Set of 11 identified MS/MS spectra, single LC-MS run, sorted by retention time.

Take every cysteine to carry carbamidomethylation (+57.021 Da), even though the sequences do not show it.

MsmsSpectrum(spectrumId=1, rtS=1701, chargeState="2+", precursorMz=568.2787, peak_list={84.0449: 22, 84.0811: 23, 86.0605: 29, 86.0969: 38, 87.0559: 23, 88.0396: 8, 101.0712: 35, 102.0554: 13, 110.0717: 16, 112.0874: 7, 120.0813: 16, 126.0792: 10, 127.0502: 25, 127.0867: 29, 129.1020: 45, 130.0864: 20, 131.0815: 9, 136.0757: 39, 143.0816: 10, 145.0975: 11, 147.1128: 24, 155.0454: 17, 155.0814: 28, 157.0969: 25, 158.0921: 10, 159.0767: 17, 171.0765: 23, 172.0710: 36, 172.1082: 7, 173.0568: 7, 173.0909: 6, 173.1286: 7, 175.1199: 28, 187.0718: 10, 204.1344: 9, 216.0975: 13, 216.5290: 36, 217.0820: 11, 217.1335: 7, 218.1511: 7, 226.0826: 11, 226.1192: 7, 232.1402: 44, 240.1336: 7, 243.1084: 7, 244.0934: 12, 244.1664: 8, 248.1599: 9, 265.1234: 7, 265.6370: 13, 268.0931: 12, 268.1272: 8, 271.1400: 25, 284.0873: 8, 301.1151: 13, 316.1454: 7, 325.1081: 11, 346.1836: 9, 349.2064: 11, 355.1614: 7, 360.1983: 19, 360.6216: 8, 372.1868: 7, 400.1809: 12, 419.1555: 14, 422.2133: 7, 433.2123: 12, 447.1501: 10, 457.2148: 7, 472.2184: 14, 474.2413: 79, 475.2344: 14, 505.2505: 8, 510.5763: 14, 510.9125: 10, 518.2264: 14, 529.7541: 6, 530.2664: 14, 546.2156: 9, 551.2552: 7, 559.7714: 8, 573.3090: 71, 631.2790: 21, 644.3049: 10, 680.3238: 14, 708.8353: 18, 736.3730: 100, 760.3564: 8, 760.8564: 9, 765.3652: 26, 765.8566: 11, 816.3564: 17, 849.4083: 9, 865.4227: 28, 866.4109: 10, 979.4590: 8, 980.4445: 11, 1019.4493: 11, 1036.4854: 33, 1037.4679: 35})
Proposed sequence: VGNEYVNQGR, firm
Theoretical neutral mass: 1134.5418 Da; Order not shown by the fragments: none
Annotation: 736.3730 = y6; 474.2413 = y4; 573.3090 = y5; 129.1020 = a2; 232.1402 = y2; 136.0757 = immonium Y; 101.0712 = immonium Q; 1036.4854 = y9; 865.4227 = y7; 175.1199 = y1; 271.1400 = b3; 157.0969 = b2; 87.0559 = immonium N; 84.0449 = immonium E-H2O; 360.1983 = y3; 102.0554 = immonium E; 301.1151 = int GNE; 433.2123 = y7++; 400.1809 = b4; 1019.4493 = y9-NH3; 644.3049 = b6-H2O; 158.0921 = y1-NH3; 546.2156 = b5-NH3; 979.4590 = y8; 457.2148 = y4-NH3; 372.1868 = a4; 112.0874 = immonium R-NH3

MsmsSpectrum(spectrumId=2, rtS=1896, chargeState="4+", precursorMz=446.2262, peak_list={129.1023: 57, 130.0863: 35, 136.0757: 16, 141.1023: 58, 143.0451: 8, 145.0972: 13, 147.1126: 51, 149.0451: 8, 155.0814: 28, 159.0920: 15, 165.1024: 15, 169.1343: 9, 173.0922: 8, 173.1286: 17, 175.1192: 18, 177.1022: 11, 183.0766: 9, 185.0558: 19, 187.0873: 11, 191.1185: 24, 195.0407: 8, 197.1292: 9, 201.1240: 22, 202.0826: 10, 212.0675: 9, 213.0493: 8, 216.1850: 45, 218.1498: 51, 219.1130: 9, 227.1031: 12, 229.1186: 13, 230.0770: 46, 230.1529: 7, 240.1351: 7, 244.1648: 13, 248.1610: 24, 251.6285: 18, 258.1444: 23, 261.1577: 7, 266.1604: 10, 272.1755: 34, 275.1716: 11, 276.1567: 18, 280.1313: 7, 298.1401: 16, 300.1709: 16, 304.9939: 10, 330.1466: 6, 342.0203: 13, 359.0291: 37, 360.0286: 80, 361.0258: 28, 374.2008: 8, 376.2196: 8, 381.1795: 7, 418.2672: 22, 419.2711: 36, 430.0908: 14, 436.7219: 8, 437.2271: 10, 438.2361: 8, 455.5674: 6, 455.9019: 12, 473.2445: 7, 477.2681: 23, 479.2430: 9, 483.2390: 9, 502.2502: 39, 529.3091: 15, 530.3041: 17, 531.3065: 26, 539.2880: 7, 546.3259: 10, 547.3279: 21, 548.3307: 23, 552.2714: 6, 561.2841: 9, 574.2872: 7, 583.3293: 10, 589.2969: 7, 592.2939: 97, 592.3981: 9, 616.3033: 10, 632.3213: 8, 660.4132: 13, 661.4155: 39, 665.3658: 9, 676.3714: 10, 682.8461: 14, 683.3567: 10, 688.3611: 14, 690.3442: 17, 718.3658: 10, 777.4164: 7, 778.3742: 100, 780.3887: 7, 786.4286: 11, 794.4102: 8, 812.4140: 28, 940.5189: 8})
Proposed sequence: QAFATADHKPVNPEEK, firm
Theoretical neutral mass: 1780.8744 Da; Order not shown by the fragments: Q1-F3, A6-D7, P10-V11, P13-E14
Annotation: 129.1023 = y1-H2O; 147.1126 = y1; 502.2502 = y4; 130.0863 = y1-NH3; 812.4140 = y7; 258.1444 = y2-H2O; 276.1567 = y2; 251.6285 = y4++; 682.8461 = y12++; 616.3033 = y5; 718.3658 = y13++; 183.0766 = b2-NH3; 479.2430 = y13+++; 632.3213 = y11++; 794.4102 = y7-H2O; 940.5189 = y8; 539.2880 = y9++; 455.5674 = y12+++; 330.1466 = b3-NH3

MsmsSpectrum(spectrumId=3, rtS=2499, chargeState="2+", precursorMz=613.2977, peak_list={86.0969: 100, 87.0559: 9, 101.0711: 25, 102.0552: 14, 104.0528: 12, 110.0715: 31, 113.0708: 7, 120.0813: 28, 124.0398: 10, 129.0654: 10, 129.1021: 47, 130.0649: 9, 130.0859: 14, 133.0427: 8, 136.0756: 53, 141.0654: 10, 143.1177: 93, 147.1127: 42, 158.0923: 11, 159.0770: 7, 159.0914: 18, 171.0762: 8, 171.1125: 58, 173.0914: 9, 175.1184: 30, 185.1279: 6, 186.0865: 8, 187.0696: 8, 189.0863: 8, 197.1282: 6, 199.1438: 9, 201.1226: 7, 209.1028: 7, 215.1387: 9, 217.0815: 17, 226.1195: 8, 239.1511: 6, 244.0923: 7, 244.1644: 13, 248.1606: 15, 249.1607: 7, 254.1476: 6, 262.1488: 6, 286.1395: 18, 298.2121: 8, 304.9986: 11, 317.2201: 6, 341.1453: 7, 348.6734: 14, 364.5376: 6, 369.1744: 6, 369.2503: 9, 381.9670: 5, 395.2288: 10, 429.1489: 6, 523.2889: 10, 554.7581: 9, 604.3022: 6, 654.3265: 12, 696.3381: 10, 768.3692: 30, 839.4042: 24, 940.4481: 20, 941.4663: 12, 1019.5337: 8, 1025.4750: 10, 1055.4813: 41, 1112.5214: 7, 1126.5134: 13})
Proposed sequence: VADTANMQFTK, firm
Theoretical neutral mass: 1224.5809 Da; Order not shown by the fragments: none
Annotation: 143.1177 = a2; 171.1125 = b2; 129.1021 = y1-H2O; 147.1127 = y1; 1055.4813 = y9; 768.3692 = y6; 120.0813 = immonium F; 101.0711 = immonium Q; 839.4042 = y7; 940.4481 = y8; 286.1395 = b3; 217.0815 = int DT; 248.1606 = y2; 130.0859 = y1-NH3; 1126.5134 = y10; 654.3265 = y5; 104.0528 = immonium M; 158.0923 = int AN-CO; 395.2288 = y3; 523.2889 = y4; 173.0914 = int TA; 554.7581 = y10-H2O++; 87.0559 = immonium N; 186.0865 = int AN; 189.0863 = int DT-CO; 187.0696 = int AD; 159.0770 = int AD-CO; 369.1744 = b4-H2O

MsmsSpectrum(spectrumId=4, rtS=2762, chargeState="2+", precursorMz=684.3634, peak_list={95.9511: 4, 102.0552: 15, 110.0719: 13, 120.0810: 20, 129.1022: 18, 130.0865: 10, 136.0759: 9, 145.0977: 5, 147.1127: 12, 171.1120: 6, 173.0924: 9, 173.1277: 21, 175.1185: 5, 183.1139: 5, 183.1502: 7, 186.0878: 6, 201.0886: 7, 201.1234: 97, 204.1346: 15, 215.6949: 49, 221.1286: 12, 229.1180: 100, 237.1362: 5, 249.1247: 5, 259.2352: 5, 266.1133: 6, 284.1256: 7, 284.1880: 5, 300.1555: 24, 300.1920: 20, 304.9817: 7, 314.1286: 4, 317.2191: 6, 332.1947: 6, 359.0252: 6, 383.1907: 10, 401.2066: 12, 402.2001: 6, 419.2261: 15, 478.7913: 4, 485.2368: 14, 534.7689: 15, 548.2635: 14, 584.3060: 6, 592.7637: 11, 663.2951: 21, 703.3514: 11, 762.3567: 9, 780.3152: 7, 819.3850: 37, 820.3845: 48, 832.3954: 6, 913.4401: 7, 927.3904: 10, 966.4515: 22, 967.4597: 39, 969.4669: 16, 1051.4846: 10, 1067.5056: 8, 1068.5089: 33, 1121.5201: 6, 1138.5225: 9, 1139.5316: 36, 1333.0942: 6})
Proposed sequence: SIVVHEGVDDLGK, firm
Theoretical neutral mass: 1366.7092 Da; Order not shown by the fragments: S1-I2, E6-D10
Annotation: 201.1234 = b2; 173.1277 = a2; 300.1920 = b3; 129.1022 = y1-H2O; 969.4669 = y9; 102.0552 = immonium E; 204.1346 = y2; 534.7689 = y10++; 485.2368 = y9++; 110.0719 = immonium H; 147.1127 = y1; 130.0865 = y1-NH3; 317.2191 = y3; 832.3954 = y8; 584.3060 = y11++; 183.1139 = b2-H2O

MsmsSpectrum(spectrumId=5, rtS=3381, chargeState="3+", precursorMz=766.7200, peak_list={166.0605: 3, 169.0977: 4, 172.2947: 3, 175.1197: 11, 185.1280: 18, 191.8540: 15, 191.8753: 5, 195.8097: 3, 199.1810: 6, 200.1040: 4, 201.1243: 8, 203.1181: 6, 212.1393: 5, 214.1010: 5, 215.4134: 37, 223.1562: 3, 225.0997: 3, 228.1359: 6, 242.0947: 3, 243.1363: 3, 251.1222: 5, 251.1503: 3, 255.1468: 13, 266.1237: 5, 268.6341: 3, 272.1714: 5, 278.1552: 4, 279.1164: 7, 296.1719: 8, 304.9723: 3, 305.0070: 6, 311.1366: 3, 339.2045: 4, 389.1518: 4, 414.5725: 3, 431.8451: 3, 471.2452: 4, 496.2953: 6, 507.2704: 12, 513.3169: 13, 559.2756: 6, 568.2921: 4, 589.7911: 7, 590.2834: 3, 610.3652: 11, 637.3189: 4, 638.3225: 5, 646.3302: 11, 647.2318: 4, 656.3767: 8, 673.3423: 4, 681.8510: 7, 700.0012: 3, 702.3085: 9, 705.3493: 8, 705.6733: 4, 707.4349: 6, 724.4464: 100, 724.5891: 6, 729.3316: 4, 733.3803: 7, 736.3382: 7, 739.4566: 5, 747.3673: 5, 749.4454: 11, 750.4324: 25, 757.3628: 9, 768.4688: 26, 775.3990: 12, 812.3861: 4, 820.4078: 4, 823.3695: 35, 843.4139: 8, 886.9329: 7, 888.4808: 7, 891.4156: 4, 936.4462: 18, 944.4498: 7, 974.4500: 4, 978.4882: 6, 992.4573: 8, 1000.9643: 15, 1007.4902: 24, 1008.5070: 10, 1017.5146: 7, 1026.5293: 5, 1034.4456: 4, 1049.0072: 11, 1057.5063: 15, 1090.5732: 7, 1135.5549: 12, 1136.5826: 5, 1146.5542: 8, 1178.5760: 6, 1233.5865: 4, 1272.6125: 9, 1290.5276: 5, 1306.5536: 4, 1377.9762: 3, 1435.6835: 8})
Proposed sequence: ALLNNSHLYHQAISNDFANR, firm
Theoretical neutral mass: 2297.1301 Da; Order not shown by the fragments: A1-L2, H7-L8, N15-D16, F17-N19
Annotation: 823.3695 = y7; 1007.4902 = y9; 936.4462 = y8; 185.1280 = b2; 1000.9643 = y17++; 1057.5063 = y18++; 507.2704 = y4; 1135.5549 = y10; 175.1197 = y1; 646.3302 = b11++; 1049.0072 = y18-NH3++; 1008.5070 = b9-H2O; 1272.6125 = y11; 1435.6835 = y12; 1146.5542 = b10-NH3; 843.4139 = y14++; 705.3493 = y18+++; 992.4573 = y17-NH3++; 681.8510 = b12++; 736.3382 = y6; 886.9329 = y15++; 559.2756 = y10-H2O++; 1026.5293 = b9; 673.3423 = b12-NH3++; 637.3189 = b11-H2O++

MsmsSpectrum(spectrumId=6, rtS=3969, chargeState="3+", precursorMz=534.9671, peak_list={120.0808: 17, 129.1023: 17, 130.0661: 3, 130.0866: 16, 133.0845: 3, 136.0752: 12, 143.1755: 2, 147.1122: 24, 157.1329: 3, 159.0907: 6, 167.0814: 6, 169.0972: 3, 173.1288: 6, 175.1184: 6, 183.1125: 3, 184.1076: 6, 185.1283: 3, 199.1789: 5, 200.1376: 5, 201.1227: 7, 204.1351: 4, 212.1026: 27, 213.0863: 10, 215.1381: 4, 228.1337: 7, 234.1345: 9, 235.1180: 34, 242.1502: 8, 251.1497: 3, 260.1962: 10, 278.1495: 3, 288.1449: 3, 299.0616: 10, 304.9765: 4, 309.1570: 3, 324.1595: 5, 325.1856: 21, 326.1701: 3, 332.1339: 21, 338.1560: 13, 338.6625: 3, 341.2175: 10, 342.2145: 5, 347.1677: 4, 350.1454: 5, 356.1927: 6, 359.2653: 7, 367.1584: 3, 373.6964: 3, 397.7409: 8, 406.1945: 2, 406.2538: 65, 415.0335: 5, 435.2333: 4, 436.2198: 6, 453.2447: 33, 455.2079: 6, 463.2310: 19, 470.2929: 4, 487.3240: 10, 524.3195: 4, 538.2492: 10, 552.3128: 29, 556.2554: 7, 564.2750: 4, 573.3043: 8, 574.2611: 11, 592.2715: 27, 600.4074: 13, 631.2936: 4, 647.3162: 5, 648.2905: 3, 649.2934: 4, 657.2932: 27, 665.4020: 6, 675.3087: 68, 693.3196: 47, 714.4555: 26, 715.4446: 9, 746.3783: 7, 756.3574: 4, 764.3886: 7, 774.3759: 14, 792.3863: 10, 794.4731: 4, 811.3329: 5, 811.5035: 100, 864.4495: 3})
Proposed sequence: HPDLETVPNLQVIK, firm
Theoretical neutral mass: 1601.8777 Da; Order not shown by the fragments: H1-P2
Annotation: 811.5035 = y7; 675.3087 = b6-H2O; 406.2538 = y7++; 693.3196 = b6; 235.1180 = b2; 453.2447 = int PNLQ; 552.3128 = int PNLQV; 212.1026 = int PN; 592.2715 = b5; 714.4555 = y6; 147.1122 = y1; 332.1339 = b3-H2O; 325.1856 = int PNL; 463.2310 = b4; 129.1023 = y1-H2O; 130.0866 = y1-NH3; 774.3759 = b7-H2O; 600.4074 = y5; 338.1560 = b6-H2O++; 574.2611 = b5-H2O; 341.2175 = int LQV; 213.0863 = int PD; 792.3863 = b7; 260.1962 = y2; 487.3240 = y4; 242.1502 = int LQ; 397.7409 = y7-NH3++; 764.3886 = a7; 201.1227 = int TV; 228.1337 = int NL; 359.2653 = y3; 356.1927 = int NLQ; 184.1076 = int PN-CO; 436.2198 = b8-H2O++; 173.1288 = int TV-CO; 665.4020 = int PNLQVI; 350.1454 = b3; 200.1376 = int NL-CO; 347.1677 = b6++; 470.2929 = y4-NH3; 794.4731 = y7-NH3; 435.2333 = a4; 564.2750 = a5; 183.1125 = int TV-H2O; 326.1701 = int PDL

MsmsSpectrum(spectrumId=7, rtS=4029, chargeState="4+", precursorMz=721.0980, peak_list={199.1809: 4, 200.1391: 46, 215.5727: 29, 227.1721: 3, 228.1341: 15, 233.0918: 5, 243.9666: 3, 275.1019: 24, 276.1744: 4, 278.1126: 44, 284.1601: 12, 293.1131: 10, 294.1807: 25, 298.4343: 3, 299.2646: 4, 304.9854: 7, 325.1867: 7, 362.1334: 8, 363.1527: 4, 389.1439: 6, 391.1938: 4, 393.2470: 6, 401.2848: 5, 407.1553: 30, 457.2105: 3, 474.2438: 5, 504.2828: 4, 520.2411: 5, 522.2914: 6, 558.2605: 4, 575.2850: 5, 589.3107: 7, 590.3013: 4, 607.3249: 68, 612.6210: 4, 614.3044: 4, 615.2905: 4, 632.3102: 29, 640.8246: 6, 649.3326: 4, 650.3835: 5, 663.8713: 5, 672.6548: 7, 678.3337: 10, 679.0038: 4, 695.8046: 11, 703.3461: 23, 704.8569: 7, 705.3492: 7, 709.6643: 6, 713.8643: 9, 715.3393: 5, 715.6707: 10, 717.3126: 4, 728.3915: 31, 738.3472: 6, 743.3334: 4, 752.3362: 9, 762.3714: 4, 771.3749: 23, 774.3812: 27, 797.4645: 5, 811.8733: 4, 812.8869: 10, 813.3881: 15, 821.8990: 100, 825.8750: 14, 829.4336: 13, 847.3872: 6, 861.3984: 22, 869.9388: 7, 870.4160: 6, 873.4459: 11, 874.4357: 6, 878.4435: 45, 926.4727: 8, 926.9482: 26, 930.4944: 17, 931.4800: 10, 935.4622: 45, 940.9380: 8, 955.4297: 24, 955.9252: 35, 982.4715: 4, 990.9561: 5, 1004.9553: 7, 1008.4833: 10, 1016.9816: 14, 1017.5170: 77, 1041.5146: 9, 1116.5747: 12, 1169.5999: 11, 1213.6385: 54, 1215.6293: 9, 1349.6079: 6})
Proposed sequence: LSHDNDAEVAHNSIFAMGVVAAGTNNAR, good
Theoretical neutral mass: 2880.3573 Da; Order not shown by the fragments: L1-S13, M17-G18, N25-R28
Annotation: 955.9252 = b18++ 13C; 632.3102 = y6; 774.3812 = y8; 955.4297 = b18++; 703.3461 = y7; 861.3984 = b16++; 825.8750 = b15++; 695.8046 = b13++; 873.4459 = y9; 752.3362 = b14++; 1004.9553 = b19++; 575.2850 = y5; 474.2438 = y4; 614.3044 = y6-H2O; 743.3334 = b14-H2O++; 615.2905 = y6-NH3; 558.2605 = y5-NH3; 457.2105 = y4-NH3
Another precursor seems to contribute: NLPVSTTPDDILR/2 at m/z 720.89, with 228.1341 = b2; 325.1867 = b3; 401.2848 = y3; 728.3915 = y6; 829.4336 = y7; 1017.5170 = y9; 1213.6385 = y11

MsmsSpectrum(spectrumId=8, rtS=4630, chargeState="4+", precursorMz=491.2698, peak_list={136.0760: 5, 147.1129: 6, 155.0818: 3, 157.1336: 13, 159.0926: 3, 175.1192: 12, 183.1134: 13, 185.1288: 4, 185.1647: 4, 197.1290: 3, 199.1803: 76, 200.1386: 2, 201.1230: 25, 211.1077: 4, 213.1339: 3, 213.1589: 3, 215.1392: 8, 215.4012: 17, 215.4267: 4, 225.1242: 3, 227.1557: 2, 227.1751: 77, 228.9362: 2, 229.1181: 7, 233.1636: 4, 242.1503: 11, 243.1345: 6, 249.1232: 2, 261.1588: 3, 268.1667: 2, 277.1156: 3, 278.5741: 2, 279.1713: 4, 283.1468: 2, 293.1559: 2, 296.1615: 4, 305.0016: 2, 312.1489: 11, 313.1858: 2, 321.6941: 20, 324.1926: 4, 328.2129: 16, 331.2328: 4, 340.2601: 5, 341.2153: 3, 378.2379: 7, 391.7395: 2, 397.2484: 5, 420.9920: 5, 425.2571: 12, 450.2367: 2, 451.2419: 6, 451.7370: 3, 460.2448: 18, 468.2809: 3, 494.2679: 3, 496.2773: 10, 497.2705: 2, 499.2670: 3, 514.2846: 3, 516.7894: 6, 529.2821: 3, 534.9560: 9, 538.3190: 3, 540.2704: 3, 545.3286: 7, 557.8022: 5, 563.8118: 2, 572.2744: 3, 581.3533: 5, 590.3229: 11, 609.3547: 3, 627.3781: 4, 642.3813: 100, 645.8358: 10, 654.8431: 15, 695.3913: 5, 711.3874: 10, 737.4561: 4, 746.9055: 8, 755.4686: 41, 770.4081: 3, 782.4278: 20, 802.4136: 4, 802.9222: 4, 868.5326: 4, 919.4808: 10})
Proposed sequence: EVLQALEFLHSNGVIHR, firm
Theoretical neutral mass: 1961.0483 Da; Order not shown by the fragments: E1-V2, L3-Q4, G13-V14, I15-H16
Annotation: 201.1230 = a2; 782.4278 = y7; 460.2448 = y8++; 654.8431 = y11++; 175.1192 = y1; 425.2571 = y3; 590.3229 = y10++; 711.3874 = y12++; 645.8358 = y11-H2O++; 919.4808 = y8; 746.9055 = y13++; 229.1181 = b2; 451.2419 = y8-H2O++; 516.7894 = y9++; 581.3533 = y5; 695.3913 = y6; 211.1077 = b2-H2O; 802.9222 = y14-NH3++ 13C; 324.1926 = b3-H2O; 802.4136 = y14-NH3++; 213.1339 = y3++; 451.7370 = y8-NH3++; 341.2153 = int VLQ; 313.1858 = int LQA

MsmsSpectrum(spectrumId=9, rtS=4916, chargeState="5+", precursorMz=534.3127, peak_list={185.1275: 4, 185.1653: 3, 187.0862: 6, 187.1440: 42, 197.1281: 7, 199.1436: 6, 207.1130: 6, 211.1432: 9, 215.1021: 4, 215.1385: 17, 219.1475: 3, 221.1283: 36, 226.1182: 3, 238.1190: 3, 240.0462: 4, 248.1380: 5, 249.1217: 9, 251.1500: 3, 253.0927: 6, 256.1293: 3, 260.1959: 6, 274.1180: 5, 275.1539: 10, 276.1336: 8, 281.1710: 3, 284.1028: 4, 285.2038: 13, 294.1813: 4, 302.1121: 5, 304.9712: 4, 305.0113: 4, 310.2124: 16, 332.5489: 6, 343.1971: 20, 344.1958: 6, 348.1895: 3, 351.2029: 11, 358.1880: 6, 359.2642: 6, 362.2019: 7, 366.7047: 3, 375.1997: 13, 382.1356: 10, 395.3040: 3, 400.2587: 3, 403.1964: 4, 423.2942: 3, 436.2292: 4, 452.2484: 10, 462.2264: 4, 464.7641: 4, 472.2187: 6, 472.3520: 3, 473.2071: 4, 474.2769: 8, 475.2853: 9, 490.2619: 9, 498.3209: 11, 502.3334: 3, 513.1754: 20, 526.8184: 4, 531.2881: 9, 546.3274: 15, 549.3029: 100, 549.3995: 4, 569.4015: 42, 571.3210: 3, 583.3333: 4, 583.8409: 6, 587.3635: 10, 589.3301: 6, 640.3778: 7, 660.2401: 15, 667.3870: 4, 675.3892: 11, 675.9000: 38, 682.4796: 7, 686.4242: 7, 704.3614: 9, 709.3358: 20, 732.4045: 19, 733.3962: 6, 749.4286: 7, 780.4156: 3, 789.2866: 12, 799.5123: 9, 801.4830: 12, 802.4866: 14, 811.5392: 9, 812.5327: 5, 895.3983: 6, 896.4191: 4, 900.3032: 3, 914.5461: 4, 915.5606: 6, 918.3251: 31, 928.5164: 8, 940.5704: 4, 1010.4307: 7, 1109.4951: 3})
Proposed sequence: NELHNLLDKPQLSGIPVLVLGNKR, good
Theoretical neutral mass: 2666.5232 Da; Order not shown by the fragments: N1-G14, P16-V17, G21-R24
Annotation: 285.2038 = y2-H2O; 498.3209 = y9++; 587.3635 = y5; 799.5123 = y7; 474.2769 = y4; 686.4242 = y6; 332.5489 = y9+++; 294.1813 = y5++; 400.2587 = y7++; 780.4156 = b14++
Another precursor seems to contribute: HDEMFEEIPLVIK/3 at m/z 533.94, with 253.0927 = b2; 260.1959 = y2; 359.2642 = y3; 382.1356 = b3; 513.1754 = b4; 569.4015 = y5; 660.2401 = b5; 682.4796 = y6; 789.2866 = b6; 918.3251 = b7; 940.5704 = y8

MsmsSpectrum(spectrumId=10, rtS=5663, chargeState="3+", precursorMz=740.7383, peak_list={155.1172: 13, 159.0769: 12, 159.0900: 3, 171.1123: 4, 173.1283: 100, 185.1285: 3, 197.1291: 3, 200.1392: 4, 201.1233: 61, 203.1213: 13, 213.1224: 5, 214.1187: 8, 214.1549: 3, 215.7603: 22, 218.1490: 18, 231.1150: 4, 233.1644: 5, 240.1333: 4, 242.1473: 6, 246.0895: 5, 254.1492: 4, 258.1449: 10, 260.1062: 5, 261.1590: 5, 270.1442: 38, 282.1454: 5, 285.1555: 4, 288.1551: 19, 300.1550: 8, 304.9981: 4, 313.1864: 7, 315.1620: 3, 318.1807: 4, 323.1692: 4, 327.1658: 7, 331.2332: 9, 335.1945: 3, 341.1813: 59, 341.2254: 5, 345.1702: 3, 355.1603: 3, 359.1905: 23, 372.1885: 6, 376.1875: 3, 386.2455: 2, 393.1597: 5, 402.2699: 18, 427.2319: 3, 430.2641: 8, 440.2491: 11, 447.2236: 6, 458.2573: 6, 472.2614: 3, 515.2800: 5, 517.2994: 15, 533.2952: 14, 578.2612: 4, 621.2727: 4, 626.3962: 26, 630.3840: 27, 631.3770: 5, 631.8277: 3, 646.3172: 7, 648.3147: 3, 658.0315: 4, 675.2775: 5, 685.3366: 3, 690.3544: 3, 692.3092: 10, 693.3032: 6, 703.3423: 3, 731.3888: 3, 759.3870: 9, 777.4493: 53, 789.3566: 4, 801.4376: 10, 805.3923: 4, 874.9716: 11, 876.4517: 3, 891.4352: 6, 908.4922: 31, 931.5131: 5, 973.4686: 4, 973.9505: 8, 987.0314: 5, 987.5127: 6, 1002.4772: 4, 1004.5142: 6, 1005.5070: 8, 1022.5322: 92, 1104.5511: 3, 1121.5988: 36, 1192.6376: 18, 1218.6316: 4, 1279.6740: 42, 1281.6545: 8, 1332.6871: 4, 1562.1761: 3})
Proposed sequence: VMQLFGLVNTLLDKDPTTSK, good
Theoretical neutral mass: 2219.1872 Da; Order not shown by the fragments: V1-M2, G6-V8, N9-L11, D13-K14, P16-T17, T18-K20
Annotation: 533.2952 = y5; 203.1213 = a2; 874.9716 = y16++; 801.4376 = y15++; 258.1449 = y5-H2O++; 759.3870 = y7-NH3; 1004.5142 = y9; 987.5127 = y9-NH3; 891.4352 = y8; 987.0314 = y18-NH3++; 931.5131 = y17++; 515.2800 = y5-H2O; 231.1150 = b2; 1332.6871 = y12; 648.3147 = y6; 472.2614 = b4; 335.1945 = y3
Another precursor seems to contribute: SLSAVNMFLDAIAK/2 at m/z 740.40, with 201.1233 = b2; 218.1490 = y2; 288.1551 = b3; 331.2332 = y3; 359.1905 = b4; 402.2699 = y4; 458.2573 = b5; 517.2994 = y5; 630.3840 = y6; 703.3423 = b7; 777.4493 = y7; 908.4922 = y8; 1022.5322 = y9; 1121.5988 = y10; 1192.6376 = y11; 1279.6740 = y12

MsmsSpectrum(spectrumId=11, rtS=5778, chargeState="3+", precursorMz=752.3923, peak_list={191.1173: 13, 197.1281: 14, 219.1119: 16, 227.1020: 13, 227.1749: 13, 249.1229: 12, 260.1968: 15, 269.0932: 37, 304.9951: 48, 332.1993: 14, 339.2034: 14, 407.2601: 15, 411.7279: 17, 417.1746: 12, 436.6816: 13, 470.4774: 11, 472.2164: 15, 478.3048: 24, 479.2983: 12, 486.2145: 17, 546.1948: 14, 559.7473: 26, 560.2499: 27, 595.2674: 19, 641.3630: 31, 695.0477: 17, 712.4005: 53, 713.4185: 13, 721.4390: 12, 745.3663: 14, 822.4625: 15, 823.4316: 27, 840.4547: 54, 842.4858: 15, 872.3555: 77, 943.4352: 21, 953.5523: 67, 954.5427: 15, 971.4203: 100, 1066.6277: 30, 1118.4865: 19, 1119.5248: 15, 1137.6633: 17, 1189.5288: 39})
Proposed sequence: TSEHMASAGVFALLQAYAFLK, firm
Theoretical neutral mass: 2254.1456 Da; Order not shown by the fragments: T1-G9, L20-K21
Annotation: 971.4203 = b10; 872.3555 = b9; 953.5523 = y8; 840.4547 = y7; 712.4005 = y6; 1189.5288 = b12; 641.3630 = y5; 1066.6277 = y9; 560.2499 = b11++ 13C; 823.4316 = y7-NH3; 559.7473 = b11++; 478.3048 = y4; 595.2674 = b12++; 1118.4865 = b11; 486.2145 = b10++; 1137.6633 = y10; 219.1119 = int FA; 260.1968 = y2; 407.2601 = y3; 227.1749 = int LL; 191.1173 = int FA-CO; 436.6816 = b9++

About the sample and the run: Cleaved with trypsin. These are HCD spectra acquired on Q Exactive HF-X.